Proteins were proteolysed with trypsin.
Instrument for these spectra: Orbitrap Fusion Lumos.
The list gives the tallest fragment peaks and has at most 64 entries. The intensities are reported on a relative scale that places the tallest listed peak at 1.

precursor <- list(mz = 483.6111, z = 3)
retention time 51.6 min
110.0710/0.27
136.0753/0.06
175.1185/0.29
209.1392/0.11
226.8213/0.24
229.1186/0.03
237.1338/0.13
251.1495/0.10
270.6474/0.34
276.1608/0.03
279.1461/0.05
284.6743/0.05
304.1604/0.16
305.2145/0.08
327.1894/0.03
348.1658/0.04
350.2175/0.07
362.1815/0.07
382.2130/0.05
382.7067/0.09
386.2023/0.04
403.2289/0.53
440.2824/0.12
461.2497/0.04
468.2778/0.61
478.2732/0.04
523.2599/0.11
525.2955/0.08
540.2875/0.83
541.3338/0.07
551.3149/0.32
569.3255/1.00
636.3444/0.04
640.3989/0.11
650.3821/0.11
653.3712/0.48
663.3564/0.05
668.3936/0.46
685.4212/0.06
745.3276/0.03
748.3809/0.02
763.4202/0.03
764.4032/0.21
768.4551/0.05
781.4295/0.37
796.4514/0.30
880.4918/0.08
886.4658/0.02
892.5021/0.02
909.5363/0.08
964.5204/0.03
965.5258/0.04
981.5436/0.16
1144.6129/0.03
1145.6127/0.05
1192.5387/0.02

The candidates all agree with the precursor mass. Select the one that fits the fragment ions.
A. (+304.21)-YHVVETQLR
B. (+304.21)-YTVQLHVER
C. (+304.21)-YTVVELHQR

Choice B ((+304.21)-YTVQLHVER). How many b and y ions match? 3 for A, 15 for B and 7 for C.

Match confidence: 99%
What each peak is:
ion	m/z
y1+	175.12
y2+	304.16
y3+	403.23
y4+	540.29
y4++	270.65
y5+	653.37
y5++	327.19
y6+	781.43
y7+	880.49
y8+	981.54
b1+	468.28
b2+	569.33
b3+	668.39
b4+	796.45
b5+	909.54
y3-NH3+	386.20
y4-NH3+	523.26
y5-NH3+	636.34
y6-H2O+	763.42
y6-NH3+	764.40
y6-H2O++	382.21
y6-NH3++	382.71
y8-NH3+	964.52
b2-H2O+	551.31
b3-H2O+	650.38
b5-NH3+	892.50
a1+	440.28
a2+	541.33
a3+	640.40
a4+	768.46
int HV-CO	209.14
int VE	229.12
int HV	237.13
int LH	251.15
int LHV	350.22
int VQLH	478.27
immonium H	110.07
immonium Y	136.08
whole tag	305.21
y8-NH3+ isotope	965.53